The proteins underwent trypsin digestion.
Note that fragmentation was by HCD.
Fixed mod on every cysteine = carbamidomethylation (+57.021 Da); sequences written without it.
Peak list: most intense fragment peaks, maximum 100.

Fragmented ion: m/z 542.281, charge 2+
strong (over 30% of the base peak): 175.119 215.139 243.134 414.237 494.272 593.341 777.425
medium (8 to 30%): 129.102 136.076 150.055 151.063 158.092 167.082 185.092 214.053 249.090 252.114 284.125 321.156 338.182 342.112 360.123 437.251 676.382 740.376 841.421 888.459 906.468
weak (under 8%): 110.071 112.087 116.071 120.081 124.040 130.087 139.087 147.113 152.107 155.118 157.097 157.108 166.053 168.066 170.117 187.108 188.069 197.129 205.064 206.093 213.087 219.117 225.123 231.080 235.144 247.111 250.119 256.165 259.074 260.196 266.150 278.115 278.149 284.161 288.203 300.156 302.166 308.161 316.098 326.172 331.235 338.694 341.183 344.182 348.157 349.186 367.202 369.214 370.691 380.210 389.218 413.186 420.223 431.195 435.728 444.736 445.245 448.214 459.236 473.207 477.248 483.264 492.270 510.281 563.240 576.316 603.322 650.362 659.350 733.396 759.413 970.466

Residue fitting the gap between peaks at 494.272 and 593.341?
Subtraction gives 99.069, which matches the residue mass of valine (V) (99.068).

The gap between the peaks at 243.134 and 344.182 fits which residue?
The residue matching the gap of 101.048 is threonine (T), residue mass 101.048.

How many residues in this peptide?
9 amino acid residues.

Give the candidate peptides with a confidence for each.
1. LETM[Oxidation]VGVYR - 99%

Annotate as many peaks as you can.
  112.087 Imm-R-NH3
  129.102 internal VG-CO
  136.076 Imm-Y
  157.097 internal VG
  157.108 y1-H2O
  158.092 y1-NH3
  175.119 y1
  215.139 a2
  219.117 internal M[Oxidation]V-CO
  225.123 b2-H2O
  231.080 internal TM[Oxidation]-H2O
  243.134 b2
  247.111 internal M[Oxidation]V
  249.090 internal TM[Oxidation]
  256.165 internal VGV
  321.156 y2-NH3
  326.172 b3-H2O
  338.182 y2
  338.694 y6-CH4SO 2+
  344.182 b3
  348.157 internal TM[Oxidation]V
  370.691 y6 2+
  420.223 y3-NH3
  437.251 y3
  473.207 b4-H2O
  477.248 y4-NH3
  494.272 y4
  510.281 parent-CH4SO 2+
  576.316 y5-NH3
  593.341 y5
  676.382 y6-CH4SO
  740.376 y6
  777.425 y7-CH4SO
  841.421 y7
  906.468 y8-CH4SO
  970.466 y8

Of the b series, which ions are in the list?
b2 and b3.

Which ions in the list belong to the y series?
y1, y2, y3, y4, y5, y6, y7 and y8.

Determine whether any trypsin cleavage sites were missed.
Missed sites: 0.